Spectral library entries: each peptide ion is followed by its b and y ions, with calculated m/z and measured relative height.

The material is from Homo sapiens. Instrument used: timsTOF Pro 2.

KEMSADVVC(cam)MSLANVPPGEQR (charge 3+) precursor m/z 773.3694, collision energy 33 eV
mz=430.71 rel_int=999 ion=b8^2
mz=586.29 rel_int=606 ion=y5
mz=619.76 rel_int=950 ion=b11^2
mz=676.31 rel_int=722 ion=b12^2
mz=683.35 rel_int=892 ion=y6
mz=729.85 rel_int=522 ion=y13^2
mz=761.35 rel_int=482 ion=b7
mz=768.85 rel_int=656 ion=b14^2
mz=782.42 rel_int=584 ion=y7
mz=818.38 rel_int=865 ion=b15^2
mz=860.42 rel_int=410 ion=b8
mz=896.46 rel_int=388 ion=y8
mz=967.50 rel_int=571 ion=y9
mz=1020.45 rel_int=406 ion=b9
mz=1151.49 rel_int=236 ion=b10
mz=1422.64 rel_int=223 ion=b13

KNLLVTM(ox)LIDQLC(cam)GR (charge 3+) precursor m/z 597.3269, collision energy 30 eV
mz=356.23 rel_int=524 ion=b3
mz=392.17 rel_int=359 ion=y3
mz=408.74 rel_int=577 ion=b7^2
mz=469.31 rel_int=363 ion=b4
mz=505.26 rel_int=534 ion=y4
mz=521.82 rel_int=439 ion=b9^2
mz=568.38 rel_int=511 ion=b5
mz=611.80 rel_int=999 ion=y10^2
mz=633.31 rel_int=501 ion=y5
mz=669.43 rel_int=366 ion=b6
mz=748.34 rel_int=607 ion=y6
mz=779.92 rel_int=429 ion=b13^2
mz=816.46 rel_int=224 ion=b7
mz=861.42 rel_int=250 ion=y7
mz=929.55 rel_int=623 ion=b8
mz=974.51 rel_int=307 ion=y8
mz=1042.63 rel_int=224 ion=b9
mz=1157.66 rel_int=366 ion=b10

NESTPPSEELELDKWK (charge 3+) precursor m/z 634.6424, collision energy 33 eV
mz=244.09 rel_int=332 ion=b2
mz=409.72 rel_int=314 ion=y6^2
mz=432.17 rel_int=421 ion=b4
mz=461.29 rel_int=701 ion=y3
mz=466.27 rel_int=796 ion=y7^2
mz=576.31 rel_int=430 ion=y4
mz=687.35 rel_int=522 ion=y11^2
mz=689.40 rel_int=304 ion=y5
mz=735.88 rel_int=999 ion=y12^2
mz=786.40 rel_int=584 ion=y13^2
mz=818.44 rel_int=476 ion=y6
mz=829.92 rel_int=390 ion=y14^2
mz=842.35 rel_int=74 ion=b8
mz=894.44 rel_int=34 ion=y15^2
mz=931.52 rel_int=464 ion=y7
mz=971.40 rel_int=424 ion=b9
mz=1189.61 rel_int=347 ion=y9
mz=1373.69 rel_int=126 ion=y11

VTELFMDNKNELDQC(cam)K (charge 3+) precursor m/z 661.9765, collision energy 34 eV
mz=307.14 rel_int=548 ion=y2
mz=330.17 rel_int=484 ion=b3
mz=435.20 rel_int=999 ion=y3
mz=443.25 rel_int=431 ion=b4
mz=517.75 rel_int=67 ion=y8^2
mz=550.23 rel_int=962 ion=y4
mz=574.77 rel_int=675 ion=y9^2
mz=590.32 rel_int=257 ion=b5
mz=632.29 rel_int=535 ion=y10^2
mz=663.31 rel_int=338 ion=y5
mz=697.81 rel_int=788 ion=y11^2
mz=721.36 rel_int=441 ion=b6
mz=771.34 rel_int=501 ion=y12^2
mz=775.36 rel_int=454 ion=b13^2
mz=792.36 rel_int=531 ion=y6
mz=827.88 rel_int=568 ion=y13^2
mz=892.40 rel_int=809 ion=y14^2
mz=906.40 rel_int=538 ion=y7
mz=942.93 rel_int=424 ion=y15^2
mz=1148.54 rel_int=254 ion=y9
mz=1394.60 rel_int=314 ion=y11

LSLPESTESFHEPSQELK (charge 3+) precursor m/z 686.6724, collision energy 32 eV
mz=601.30 rel_int=495 ion=y10^2
mz=604.33 rel_int=583 ion=y5
mz=701.38 rel_int=495 ion=y6
mz=716.34 rel_int=441 ion=y12^2
mz=727.84 rel_int=358 ion=b13^2
mz=759.86 rel_int=453 ion=y13^2
mz=824.38 rel_int=390 ion=y14^2
mz=830.43 rel_int=688 ion=y7
mz=872.90 rel_int=999 ion=y15^2
mz=929.45 rel_int=355 ion=y16^2
mz=967.48 rel_int=327 ion=y8
mz=972.96 rel_int=539 ion=y17^2
mz=1201.58 rel_int=124 ion=y10

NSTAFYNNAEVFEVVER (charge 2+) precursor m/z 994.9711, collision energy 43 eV
mz=502.30 rel_int=377 ion=y4
mz=684.30 rel_int=679 ion=b6
mz=778.41 rel_int=308 ion=y6
mz=877.48 rel_int=999 ion=y7
mz=1006.52 rel_int=873 ion=y8
mz=1305.64 rel_int=314 ion=y11

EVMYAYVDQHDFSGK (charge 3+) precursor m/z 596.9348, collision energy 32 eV
mz=229.12 rel_int=762 ion=b2
mz=553.26 rel_int=767 ion=y5
mz=598.27 rel_int=999 ion=y10^2
mz=633.79 rel_int=553 ion=y11^2
mz=690.32 rel_int=566 ion=y6
mz=715.32 rel_int=642 ion=y12^2
mz=933.41 rel_int=620 ion=y8
mz=1032.47 rel_int=290 ion=y9